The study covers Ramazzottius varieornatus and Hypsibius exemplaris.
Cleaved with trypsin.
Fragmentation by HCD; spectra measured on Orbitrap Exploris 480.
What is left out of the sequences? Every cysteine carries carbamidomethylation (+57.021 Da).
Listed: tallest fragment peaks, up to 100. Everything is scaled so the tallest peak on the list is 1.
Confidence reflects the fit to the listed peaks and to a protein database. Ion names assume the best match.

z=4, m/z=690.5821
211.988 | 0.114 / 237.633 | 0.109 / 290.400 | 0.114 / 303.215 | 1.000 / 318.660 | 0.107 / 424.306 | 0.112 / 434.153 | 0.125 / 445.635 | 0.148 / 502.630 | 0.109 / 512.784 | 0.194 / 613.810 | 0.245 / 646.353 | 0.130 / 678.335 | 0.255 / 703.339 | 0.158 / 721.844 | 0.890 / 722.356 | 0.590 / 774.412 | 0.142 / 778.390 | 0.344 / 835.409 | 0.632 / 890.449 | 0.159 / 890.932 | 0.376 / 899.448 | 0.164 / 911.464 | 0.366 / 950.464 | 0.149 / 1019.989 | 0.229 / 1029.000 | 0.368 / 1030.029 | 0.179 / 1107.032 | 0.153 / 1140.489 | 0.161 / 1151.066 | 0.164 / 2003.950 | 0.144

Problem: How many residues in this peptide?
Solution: 26 amino acid residues.

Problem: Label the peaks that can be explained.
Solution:
303.215	y2
646.353	y5
774.412	y6
911.464	y7
512.784	y8++
613.810	y10++
678.335	y11++
721.844	y12++
778.390	y13++
835.409	y14++
899.448	y15++
1029.000	y18++
1107.032	y20++
703.339	b8
890.449	y15-H2O++
890.932	y15-NH3++
1019.989	y18-H2O++

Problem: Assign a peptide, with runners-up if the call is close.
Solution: AVSSDSGVGTTQNLSESDIHQDIDKR
Chance of being right: 0.99